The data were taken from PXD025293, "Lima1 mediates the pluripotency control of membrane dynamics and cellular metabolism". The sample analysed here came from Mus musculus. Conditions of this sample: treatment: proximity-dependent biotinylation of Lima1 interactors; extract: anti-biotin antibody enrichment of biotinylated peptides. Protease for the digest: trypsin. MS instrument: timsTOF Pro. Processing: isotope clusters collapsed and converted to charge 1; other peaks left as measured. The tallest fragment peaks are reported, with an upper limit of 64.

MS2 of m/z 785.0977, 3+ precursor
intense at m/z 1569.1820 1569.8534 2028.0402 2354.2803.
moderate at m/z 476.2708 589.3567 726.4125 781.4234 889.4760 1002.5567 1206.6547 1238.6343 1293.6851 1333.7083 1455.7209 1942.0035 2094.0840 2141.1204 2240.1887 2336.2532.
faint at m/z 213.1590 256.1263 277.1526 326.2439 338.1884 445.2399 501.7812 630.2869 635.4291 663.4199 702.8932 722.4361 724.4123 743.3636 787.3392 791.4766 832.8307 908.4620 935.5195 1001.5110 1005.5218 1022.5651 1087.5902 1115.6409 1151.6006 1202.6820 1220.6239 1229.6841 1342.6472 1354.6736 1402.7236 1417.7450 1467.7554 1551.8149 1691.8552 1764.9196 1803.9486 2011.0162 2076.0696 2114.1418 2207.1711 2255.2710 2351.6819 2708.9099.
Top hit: LVISHLQSGSESLLYHLSELK (confidence 99%)
PTMs: none | Molecular formula: C106H173N27O33 | Error: +1.0 ppm | Protein: Anaphase-promoting complex subunit 4 (Anapc4, Q91W96) | Residues: 347-367 | Taxon: Mus musculus | Neutral mass: 2352.271 Da
Ion assignments: 2028.0402: y18, 889.4760: y7, 2141.1204: y19, 726.4125: y6, 1002.5567: y8, 589.3567: y5, 2094.0840: b19, 1238.6343: b12, 1333.7083: b13-H2O, 2240.1887: y20, 476.2708: y4, 1764.9196: b16, 1803.9486: y16, 326.2439: b3, 663.4199: b6, 2076.0696: b19-H2O, 1202.6820: y10, 213.1590: b2, 1151.6006: b11, 445.2399: y7 2+, 1115.6409: y9, 2011.0162: y18-NH3, 1220.6239: b12-H2O, 791.4766: b7, 2207.1711: b20, 501.7812: y8 2+, 1022.5651: b10, 935.5195: b9